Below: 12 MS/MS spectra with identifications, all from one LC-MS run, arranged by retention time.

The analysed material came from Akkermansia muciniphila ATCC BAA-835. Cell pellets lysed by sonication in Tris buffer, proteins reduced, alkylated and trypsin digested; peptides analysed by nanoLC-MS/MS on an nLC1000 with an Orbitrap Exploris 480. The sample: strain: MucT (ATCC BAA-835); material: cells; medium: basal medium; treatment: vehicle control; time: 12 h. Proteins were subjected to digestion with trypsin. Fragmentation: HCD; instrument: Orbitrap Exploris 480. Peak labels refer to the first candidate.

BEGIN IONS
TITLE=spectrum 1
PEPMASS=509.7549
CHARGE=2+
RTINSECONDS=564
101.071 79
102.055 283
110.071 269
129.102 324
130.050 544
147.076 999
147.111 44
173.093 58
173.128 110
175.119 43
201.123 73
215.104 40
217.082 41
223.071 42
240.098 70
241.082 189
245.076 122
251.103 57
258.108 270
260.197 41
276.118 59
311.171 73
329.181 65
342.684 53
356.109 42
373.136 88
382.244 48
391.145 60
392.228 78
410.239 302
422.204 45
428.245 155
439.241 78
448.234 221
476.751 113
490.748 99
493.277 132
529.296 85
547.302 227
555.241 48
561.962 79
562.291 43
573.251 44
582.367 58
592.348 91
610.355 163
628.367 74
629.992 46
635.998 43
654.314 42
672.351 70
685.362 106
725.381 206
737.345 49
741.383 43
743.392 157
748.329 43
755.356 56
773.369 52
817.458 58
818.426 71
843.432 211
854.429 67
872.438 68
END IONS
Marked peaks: y(1) = 147.076, y(1)-NH3 = 130.050, b(4)-H2O = 410.239, a(1) = 102.055, y(2)-H2O = 258.108, b(7)-H2O = 725.381, b(6)-H2O = 610.355, b(7) = 743.392, b(4) = 428.245, internal DE = 245.076, internal VT-CO = 173.128, y(3)-H2O = 373.136, b(5) = 529.296, imm. Q = 101.071, b(6) = 628.367, internal VT = 201.123, b(3)-H2O = 311.171, y(7) = 818.426, b(8) = 872.438, b(8)-H2O = 854.429, b(3) = 329.181, y(3) = 391.145, y(2) = 276.118, a(2) = 173.093, y(5)-H2O = 573.251, internal DE-CO = 217.082, internal VD = 215.104
Candidate: EAKVTVDEQ, probability 99%
Cleavages seen: 7 of 8; Species: Akkermansia muciniphila; Observed mass: 1017.495 Da

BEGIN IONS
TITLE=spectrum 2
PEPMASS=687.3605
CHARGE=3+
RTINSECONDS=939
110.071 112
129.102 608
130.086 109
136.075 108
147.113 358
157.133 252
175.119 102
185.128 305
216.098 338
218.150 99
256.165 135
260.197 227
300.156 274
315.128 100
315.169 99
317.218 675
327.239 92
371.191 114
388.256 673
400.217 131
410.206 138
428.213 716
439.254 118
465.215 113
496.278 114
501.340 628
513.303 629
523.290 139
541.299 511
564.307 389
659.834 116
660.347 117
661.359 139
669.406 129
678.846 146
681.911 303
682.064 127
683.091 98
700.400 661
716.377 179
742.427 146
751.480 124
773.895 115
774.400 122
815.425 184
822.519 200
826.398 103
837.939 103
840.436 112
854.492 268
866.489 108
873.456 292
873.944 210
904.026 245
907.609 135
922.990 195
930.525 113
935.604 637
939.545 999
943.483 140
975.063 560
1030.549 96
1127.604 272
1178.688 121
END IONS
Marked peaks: y(1)-H2O = 129.102, y(1) = 147.113, b(2) = 216.098, y(15)++ = 873.456, y(16)++ = 922.990, y(12)++ = 716.377, y(13)++ isotope = 774.400, y(11)++ = 659.834, y(13)++ = 773.895, b(15)++ = 840.436, y(1)-NH3 = 130.086, imm. Y = 136.075, y(14)++ = 837.939, y(2) = 218.150, b(3) = 315.169
Candidate: SQVAKDLPPRTEEEVYAK, probability 90%
Cleavages seen: 9 of 17; Species: Akkermansia muciniphila; Observed mass: 2059.060 Da
Likely interfering peptide: LAAVTRPLLPSKDPAQEKK [z=3] - b(2) = 185.128, b(3) = 256.165, y(6) = 700.400, y(7) = 815.425, b(8) = 822.519, b(9) = 935.604, y(9) = 1030.549, y(10) = 1127.604

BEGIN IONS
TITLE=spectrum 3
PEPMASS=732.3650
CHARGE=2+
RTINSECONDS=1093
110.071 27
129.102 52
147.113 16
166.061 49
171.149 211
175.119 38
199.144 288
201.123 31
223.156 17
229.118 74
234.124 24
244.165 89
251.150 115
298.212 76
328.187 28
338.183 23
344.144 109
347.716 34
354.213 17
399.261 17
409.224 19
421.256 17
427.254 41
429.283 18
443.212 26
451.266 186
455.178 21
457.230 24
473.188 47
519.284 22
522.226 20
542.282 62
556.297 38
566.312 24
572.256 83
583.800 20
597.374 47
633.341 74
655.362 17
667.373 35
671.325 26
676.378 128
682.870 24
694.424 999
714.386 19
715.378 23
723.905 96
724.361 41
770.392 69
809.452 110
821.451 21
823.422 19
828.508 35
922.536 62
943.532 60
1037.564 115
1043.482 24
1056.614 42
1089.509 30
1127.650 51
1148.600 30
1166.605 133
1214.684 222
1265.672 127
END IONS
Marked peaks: y(1) = 175.119, y(9) = 1089.509, imm. H = 110.071, b(9) = 1043.482, y(7) = 823.422, y(3) = 421.256
Candidate: FARHEAMAEFVR, probability 90%
Cleavages seen: 4 of 11; Species: Akkermansia muciniphila; Observed mass: 1462.715 Da
Likely interfering peptide: IHSAIDALNAGVRK [z=2] - y(1) = 147.113, b(2) = 251.150, b(3) = 338.183, b(8) = 821.451, y(8) = 828.508, y(9) = 943.532, y(10) = 1056.614, y(11) = 1127.650, y(12) = 1214.684

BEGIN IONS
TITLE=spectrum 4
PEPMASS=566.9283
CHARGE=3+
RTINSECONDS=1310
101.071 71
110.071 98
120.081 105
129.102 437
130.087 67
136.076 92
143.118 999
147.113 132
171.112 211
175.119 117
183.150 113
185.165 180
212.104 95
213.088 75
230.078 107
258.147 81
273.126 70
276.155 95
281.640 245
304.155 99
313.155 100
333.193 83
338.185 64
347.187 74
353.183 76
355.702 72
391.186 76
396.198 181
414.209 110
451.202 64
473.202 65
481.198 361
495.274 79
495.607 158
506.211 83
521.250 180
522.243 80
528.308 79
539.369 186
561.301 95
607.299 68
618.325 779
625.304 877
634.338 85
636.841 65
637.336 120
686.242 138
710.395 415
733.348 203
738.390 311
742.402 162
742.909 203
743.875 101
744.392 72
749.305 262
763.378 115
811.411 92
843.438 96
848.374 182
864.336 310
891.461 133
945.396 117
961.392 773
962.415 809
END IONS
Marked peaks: b(5) = 625.304, y(8) = 961.392, y(1)-H2O = 129.102, a(6) = 710.395, y(8)++ = 481.198, b(6) = 738.390, y(7) = 864.336, y(6) = 749.305, b(3)-H2O = 396.198, internal PDGWDD = 686.242, y(1) = 147.113, b(3) = 414.209, b(5)++ = 313.155, b(5)-H2O++ = 304.155, y(2) = 276.155, y(4) = 506.211, y(2)-H2O = 258.147, y(3) = 391.186, imm. Q = 101.071, b(5)-H2O = 607.299, y(1)-NH3 = 130.087
Candidate: ERQPNIPDGWDDEK, probability 99%
Cleavages seen: 9 of 13; Species: Akkermansia muciniphila; Observed mass: 1697.763 Da
Likely interfering peptide: GINDDPSTWK [z=2] - b(2) = 171.112, y(2) = 333.193, y(5) = 618.325, y(6) = 733.348, y(7) = 848.374, y(8) = 962.415

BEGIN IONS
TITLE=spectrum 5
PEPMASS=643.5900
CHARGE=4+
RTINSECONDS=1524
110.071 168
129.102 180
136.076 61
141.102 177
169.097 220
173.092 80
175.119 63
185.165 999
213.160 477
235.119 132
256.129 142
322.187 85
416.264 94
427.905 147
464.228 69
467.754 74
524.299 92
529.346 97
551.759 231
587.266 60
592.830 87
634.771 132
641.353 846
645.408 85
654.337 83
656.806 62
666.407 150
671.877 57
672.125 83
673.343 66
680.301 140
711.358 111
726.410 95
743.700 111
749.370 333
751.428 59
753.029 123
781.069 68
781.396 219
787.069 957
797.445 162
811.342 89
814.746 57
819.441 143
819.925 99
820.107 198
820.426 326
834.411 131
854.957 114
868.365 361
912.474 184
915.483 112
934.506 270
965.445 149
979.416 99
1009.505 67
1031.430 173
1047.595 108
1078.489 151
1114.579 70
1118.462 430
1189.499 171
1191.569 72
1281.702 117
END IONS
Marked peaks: a(2) = 185.165, y(22)+++ = 787.069, y(11)++ = 641.353, b(2) = 213.160, y(21)+++ = 749.370, y(8) = 934.506, y(17)++ = 912.474, imm. H = 110.071, y(7) = 797.445, y(6) = 666.407, y(11)+++ = 427.905, y(15)++ = 819.441, internal PH = 235.119, y(11) = 1281.702, y(16)++ = 854.957, y(20)+++ = 711.358, y(9) = 1047.595, y(5) = 529.346, y(13)++ = 726.410, y(4) = 416.264, y(9)++ = 524.299, y(10)++ = 592.830, y(18)+++ = 654.337, y(8)++ = 467.754, b(12) = 1191.569, y(19)++ = 1009.505, y(19)+++ = 673.343, y(1) = 175.119
Candidate: LVINNGHDAGEAVPHLHMHLLAGR, probability 99%
Cleavages seen: 19 of 23; Species: Akkermansia muciniphila; Observed mass: 2570.331 Da

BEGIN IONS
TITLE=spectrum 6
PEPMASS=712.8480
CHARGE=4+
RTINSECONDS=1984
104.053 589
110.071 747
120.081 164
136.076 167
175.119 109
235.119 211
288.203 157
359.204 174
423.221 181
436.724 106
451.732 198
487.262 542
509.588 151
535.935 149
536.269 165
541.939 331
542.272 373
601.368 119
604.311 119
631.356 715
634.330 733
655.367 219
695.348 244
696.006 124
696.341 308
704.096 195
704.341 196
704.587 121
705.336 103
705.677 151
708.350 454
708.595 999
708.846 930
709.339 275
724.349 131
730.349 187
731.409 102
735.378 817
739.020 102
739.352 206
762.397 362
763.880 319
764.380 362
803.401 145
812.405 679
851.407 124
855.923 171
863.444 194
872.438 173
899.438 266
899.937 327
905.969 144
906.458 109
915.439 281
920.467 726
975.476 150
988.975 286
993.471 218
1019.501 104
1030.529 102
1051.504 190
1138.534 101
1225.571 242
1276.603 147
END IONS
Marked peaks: prec-NH3++++ = 708.595, prec-NH3++++ isotope = 708.846, y(7) = 735.378, imm. H = 110.071, y(6) = 634.330, b(8) = 920.467, b(5) = 631.356, y(14)++ = 812.405, imm. M = 104.053, y(5) = 487.262, prec-H2O++++ = 708.350, y(14)+++ isotope = 542.272, b(6) = 762.397, y(13)++ isotope = 764.380, y(14)+++ = 541.939, y(16)++ isotope = 899.937, y(13)++ = 763.880, b(17)++ = 988.975, b(16)++ = 915.439, y(16)++ = 899.438, y(12)++ = 695.348, b(11) = 1225.571, y(18)++ = 993.471, internal PH = 235.119, b(19)+++ isotope = 739.352, b(8)-H2O++ = 451.732, b(7) = 863.444, b(9) = 1051.504, b(13)++ = 730.349, b(7)-H2O++ = 423.221, y(3) = 359.204, y(8) = 872.438, y(15)++ = 855.923, b(2)-NH3++ = 120.081, y(13)+++ = 509.588, b(18)+++ isotope = 705.677, y(11) = 1276.603, y(14)-H2O++ = 803.401, b(15)++ = 851.407, y(1) = 175.119, y(8)++ = 436.724, y(9) = 1019.501, b(18)+++ = 705.336, b(19)+++ = 739.020, b(10) = 1138.534
Candidate: RVLFDMTGMSSPHLEQFHTFGAPSR, probability 99%
Cleavages seen: 18 of 24; Species: Akkermansia muciniphila; Observed mass: 2847.363 Da

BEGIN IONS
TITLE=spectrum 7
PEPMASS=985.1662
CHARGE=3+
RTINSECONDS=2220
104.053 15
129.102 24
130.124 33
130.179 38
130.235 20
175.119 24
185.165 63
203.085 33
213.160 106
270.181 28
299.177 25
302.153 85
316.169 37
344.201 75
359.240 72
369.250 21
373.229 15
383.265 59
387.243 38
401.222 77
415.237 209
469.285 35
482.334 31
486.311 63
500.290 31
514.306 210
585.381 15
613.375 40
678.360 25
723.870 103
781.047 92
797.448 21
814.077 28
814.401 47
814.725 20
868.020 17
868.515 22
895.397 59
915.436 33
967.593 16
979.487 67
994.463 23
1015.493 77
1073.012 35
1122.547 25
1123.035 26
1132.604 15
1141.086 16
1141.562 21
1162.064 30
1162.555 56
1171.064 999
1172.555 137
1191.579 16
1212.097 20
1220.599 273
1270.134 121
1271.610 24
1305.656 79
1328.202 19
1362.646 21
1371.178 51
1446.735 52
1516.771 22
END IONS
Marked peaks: y(21)++ = 1171.064, y(22)++ = 1220.599, b(5) = 514.306, b(4) = 415.237, y(23)++ = 1270.134, b(2) = 213.160, y(13)++ = 723.870, internal MAV = 302.153, y(24)++ = 1305.656, internal MAVV = 401.222, y(18)++ = 1015.493, b(3) = 344.201, y(3) = 359.240, y(9) = 979.487, a(5) = 486.311, a(2) = 185.165, y(21)-NH3++ = 1162.555, y(13) = 1446.735, y(25)++ = 1371.178, b(6) = 613.375, a(4) = 387.243, internal LMA = 316.169, y(19)++ = 1073.012, y(16)++ = 915.436, internal MA = 203.085, y(21)-H2O++ = 1162.064, internal AVV = 270.181, y(20)++ = 1122.547, y(6) = 678.360, y(1) = 175.119, y(22)-NH3++ = 1212.097, imm. M = 104.053, a(6) = 585.381
Candidate: VLMAVVPVDTVHMDVRPDTAEGFDALR, probability 99%
Cleavages seen: 14 of 26; Species: Akkermansia muciniphila; Observed mass: 2952.477 Da

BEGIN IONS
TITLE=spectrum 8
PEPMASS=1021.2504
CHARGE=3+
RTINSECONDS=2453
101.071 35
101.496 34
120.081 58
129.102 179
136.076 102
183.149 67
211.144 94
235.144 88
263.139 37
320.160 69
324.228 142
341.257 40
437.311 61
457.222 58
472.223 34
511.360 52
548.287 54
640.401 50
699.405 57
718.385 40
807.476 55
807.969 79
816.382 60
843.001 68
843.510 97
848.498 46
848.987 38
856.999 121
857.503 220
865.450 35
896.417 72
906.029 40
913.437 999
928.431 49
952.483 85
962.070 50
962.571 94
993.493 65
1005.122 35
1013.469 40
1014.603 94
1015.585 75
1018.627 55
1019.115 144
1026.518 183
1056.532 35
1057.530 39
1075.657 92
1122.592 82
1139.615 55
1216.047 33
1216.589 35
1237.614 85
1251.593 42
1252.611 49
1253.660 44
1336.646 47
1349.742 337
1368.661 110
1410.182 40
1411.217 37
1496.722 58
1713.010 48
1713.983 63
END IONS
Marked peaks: y(8) = 913.437, y(12) = 1349.742, b(16)++ isotope = 857.503, y(9) = 1026.518, y(1)-H2O = 129.102, b(3)-NH3 = 324.228, b(16)++ = 856.999, b(18)++ isotope = 962.571, b(10) = 1014.603, internal PL = 211.144, y(10)-NH3 = 1122.592, prec-NH3+++ = 1015.585, y(8)-NH3 = 896.417, internal PL-CO = 183.149, internal PLII = 437.311, y(7) = 816.382, y(8)++ = 457.222, imm. F = 120.081, y(10) = 1139.615, b(15)++ = 807.476, b(19)++ = 1018.627, b(5) = 511.360, b(18)++ = 962.070, b(6) = 640.401, b(16) = 1713.010, b(16)-NH3++ = 848.498, b(3) = 341.257, imm. Q = 101.071
Candidate: KIVGLEGFGIKITEQVPLIIPPNEQNSK, probability 90%
Cleavages seen: 10 of 27; Species: Akkermansia muciniphila; Observed mass: 3060.729 Da

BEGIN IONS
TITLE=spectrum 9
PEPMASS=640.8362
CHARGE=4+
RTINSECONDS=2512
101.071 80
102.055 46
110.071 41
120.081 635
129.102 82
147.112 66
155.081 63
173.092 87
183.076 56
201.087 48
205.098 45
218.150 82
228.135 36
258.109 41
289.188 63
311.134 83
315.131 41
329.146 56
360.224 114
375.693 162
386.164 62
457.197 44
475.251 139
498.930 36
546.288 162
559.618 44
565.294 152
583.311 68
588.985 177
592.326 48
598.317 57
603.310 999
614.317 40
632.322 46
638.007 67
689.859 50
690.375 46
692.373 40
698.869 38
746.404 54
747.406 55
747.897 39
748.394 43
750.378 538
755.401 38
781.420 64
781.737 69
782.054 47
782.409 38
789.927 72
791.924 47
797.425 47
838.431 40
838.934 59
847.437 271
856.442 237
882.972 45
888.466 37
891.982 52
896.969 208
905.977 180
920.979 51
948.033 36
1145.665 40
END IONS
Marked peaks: y(7) = 603.310, imm. F = 120.081, y(8) = 750.378, b(15)-H2O++ = 847.437, b(15)++ = 856.442, b(16)-H2O++ = 896.969, b(16)++ = 905.977, y(8)++ = 375.693, y(6) = 546.288, y(5) = 475.251, y(4) = 360.224, a(2) = 173.092, b(3)-H2O = 311.134, y(1)-H2O = 129.102, y(2) = 218.150, imm. Q = 101.071, b(14)-H2O++ = 789.927, y(1) = 147.112, y(3) = 289.188, b(2)-H2O = 183.076, b(3) = 329.146, b(13)-H2O++ = 746.404, b(12)-H2O++ = 689.859, b(2) = 201.087, a(1) = 102.055, internal FG = 205.098, internal GADA = 315.131, internal QE = 258.109, imm. H = 110.071, b(12)++ = 698.869
Candidate: EAQEAHSFIRKVISDVFGADAAAK, probability 99%
Cleavages seen: 12 of 23; Species: Akkermansia muciniphila; Observed mass: 2559.316 Da

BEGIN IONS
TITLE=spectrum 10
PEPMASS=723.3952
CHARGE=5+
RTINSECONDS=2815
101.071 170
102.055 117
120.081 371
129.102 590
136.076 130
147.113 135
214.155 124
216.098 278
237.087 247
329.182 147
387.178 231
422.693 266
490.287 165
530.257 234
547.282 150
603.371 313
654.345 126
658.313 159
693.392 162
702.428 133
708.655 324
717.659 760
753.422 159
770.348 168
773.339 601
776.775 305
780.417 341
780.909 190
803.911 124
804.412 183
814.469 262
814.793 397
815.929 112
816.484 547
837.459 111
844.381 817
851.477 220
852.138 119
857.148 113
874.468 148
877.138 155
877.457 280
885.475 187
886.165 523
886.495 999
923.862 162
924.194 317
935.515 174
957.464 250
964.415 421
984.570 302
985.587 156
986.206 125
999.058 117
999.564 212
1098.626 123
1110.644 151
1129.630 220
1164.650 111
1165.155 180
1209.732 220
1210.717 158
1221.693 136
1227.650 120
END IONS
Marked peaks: y(23)+++ isotope = 886.495, b(9) = 844.381, b(8) = 773.339, y(1)-H2O = 129.102, y(7) = 816.484, y(23)+++ = 886.165, imm. F = 120.081, y(24)+++ isotope = 924.194, y(5) = 603.371, y(20)+++ = 776.775, y(9) = 984.570, internal SQ = 216.098, b(9)++ = 422.693, y(21)+++ = 814.469, b(10) = 957.464, b(6) = 530.257, b(8)++ = 387.178, y(17)++ isotope = 999.564, y(15)++ = 885.475, y(20)++ isotope = 1165.155, imm. Q = 101.071, y(4) = 490.287, y(24)+++ = 923.862, b(7) = 658.313, b(24)+++ = 877.138, internal LSQ = 329.182, y(1) = 147.113, y(6) = 702.428, y(10) = 1098.626, y(11) = 1227.650, y(17)++ = 999.058, imm. E = 102.055, y(22)+++ = 857.148, y(20)++ = 1164.650
Candidate: KAASGDQDALSQLAFIKVDWLKENPANVIETLK, probability 99%
Cleavages seen: 18 of 32; Species: Akkermansia muciniphila; Observed mass: 3611.940 Da

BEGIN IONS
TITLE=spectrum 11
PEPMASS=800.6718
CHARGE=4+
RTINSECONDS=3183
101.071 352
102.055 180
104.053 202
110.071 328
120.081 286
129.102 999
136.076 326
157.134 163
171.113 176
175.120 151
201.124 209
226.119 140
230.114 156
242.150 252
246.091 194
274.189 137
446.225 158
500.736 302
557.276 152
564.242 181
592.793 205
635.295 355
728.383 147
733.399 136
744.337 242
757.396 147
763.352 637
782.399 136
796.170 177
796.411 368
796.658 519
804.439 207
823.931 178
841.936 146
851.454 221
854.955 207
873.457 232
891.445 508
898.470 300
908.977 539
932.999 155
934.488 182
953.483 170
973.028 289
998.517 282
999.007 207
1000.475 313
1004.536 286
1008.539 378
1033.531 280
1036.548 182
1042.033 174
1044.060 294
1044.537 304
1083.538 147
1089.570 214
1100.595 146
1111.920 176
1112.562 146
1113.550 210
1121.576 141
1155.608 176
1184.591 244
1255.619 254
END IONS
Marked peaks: y(7) = 763.352, y(17)++ = 908.977, prec-NH3++++ isotope = 796.658, y(8) = 891.445, y(19)++ = 1008.539, prec-NH3++++ = 796.411, y(6) = 635.295, imm. Q = 101.071, b(8) = 1000.475, b(8)++ = 500.736, b(16)++ = 898.470, y(20)++ = 1044.060, y(18)++ = 973.028, y(9) = 1004.536, b(18)++ = 998.517, b(19)-NH3++ = 1033.531, b(11) = 1255.619, internal QL = 242.150, b(10) = 1184.591, b(6) = 744.337, y(16)++ = 873.457, b(20)-H2O++ = 1089.570, b(9) = 1113.550, internal SI = 201.124, b(10)++ = 592.793, imm. M = 104.053, imm. E = 102.055, y(15)++ = 823.931, prec-H2O++++ = 796.170, internal AV = 171.113, b(19)++ = 1042.033, y(26)+++ = 953.483, y(8)++ = 446.225, b(9)++ = 557.276, y(1) = 175.120, b(15)++ = 841.936, y(21)++ = 1100.595
Candidate: RGQWTDQQLAAKAVELAESILKQSNAGMR, probability 99%
Cleavages seen: 18 of 28; Species: Akkermansia muciniphila; Observed mass: 3198.658 Da

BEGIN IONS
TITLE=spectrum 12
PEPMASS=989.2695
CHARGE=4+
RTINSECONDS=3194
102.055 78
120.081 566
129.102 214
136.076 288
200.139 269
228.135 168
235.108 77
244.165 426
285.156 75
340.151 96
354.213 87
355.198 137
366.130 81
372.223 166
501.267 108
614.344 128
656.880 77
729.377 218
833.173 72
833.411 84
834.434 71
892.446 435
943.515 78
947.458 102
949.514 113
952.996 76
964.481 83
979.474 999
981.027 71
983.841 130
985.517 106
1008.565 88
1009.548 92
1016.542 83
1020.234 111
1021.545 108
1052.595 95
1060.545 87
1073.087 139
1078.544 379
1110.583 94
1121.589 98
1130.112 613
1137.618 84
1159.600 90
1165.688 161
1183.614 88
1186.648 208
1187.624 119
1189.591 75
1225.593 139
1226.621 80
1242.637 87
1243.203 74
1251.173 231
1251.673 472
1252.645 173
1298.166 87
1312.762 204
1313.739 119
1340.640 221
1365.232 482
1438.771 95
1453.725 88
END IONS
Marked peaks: y(8) = 979.474, b(20)++ = 1130.112, imm. F = 120.081, b(24)++ = 1365.232, b(22)++ isotope = 1251.673, y(7) = 892.446, y(2) = 244.165, y(9) = 1078.544, imm. Y = 136.076, a(2) = 200.139, b(22)++ = 1251.173, y(11) = 1340.640, y(6) = 729.377, y(1)-H2O = 129.102, b(21)++ = 1186.648, b(12) = 1312.762, b(2) = 228.135, y(3) = 372.223, b(11) = 1165.688, y(10) = 1225.593, b(19)++ = 1073.087, y(3)-NH3 = 355.198, y(5) = 614.344, b(27)+++ = 1021.545, y(4) = 501.267, b(20)-NH3++ = 1121.589, b(25)++ = 1438.771, b(10) = 1052.595, y(12) = 1453.725, b(18)++ = 1008.565, y(3)-H2O = 354.213, y(9)-H2O = 1060.545, b(22)-NH3++ = 1242.637, internal SYD = 366.130, imm. E = 102.055, b(12)++ = 656.880, b(3) = 285.156, b(22)+++ = 834.434
Candidate: NIGLQGVLKEIFPIKSYDENIELDFVSYDIEQPK, probability 99%
Cleavages seen: 20 of 33; Species: Akkermansia muciniphila; Observed mass: 3953.049 Da